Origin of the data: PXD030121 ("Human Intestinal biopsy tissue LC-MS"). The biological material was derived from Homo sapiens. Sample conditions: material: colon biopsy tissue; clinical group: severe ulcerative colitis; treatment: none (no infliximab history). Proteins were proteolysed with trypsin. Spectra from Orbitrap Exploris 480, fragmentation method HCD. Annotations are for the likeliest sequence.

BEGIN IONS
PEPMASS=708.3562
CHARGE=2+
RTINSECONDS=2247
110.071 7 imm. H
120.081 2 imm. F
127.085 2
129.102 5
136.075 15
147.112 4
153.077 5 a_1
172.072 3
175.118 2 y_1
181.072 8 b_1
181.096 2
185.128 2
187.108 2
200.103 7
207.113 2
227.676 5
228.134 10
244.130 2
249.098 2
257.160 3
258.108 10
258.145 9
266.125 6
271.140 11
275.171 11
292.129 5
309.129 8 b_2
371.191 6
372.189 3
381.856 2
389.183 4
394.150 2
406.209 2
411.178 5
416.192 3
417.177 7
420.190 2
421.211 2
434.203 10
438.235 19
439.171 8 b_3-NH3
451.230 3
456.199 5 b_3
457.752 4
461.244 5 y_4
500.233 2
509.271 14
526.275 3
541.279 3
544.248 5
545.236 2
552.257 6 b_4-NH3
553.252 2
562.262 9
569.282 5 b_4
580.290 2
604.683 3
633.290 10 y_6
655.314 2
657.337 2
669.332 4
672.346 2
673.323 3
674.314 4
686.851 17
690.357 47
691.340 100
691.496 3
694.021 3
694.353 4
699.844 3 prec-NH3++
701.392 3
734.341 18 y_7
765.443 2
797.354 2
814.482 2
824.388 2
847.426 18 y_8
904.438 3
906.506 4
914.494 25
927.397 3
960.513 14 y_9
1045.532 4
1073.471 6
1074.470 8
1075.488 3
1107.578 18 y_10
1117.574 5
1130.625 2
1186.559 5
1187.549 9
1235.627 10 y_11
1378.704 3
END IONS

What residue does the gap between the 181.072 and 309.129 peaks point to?
Gap: 128.057 | Match: glutamine (Q) | Residue mass: 128.059

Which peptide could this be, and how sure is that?
#1 (+43.01)-HQFLLTGDTQGR 0.90

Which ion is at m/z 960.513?
The ion observed at m/z 960.513 is y_9. It represents the last 9 residues (LLTGDTQGR), charge 1+.

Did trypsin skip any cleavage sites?
Zero.

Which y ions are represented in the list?
y1, y4, y6, y7, y8, y9, y10 and y11.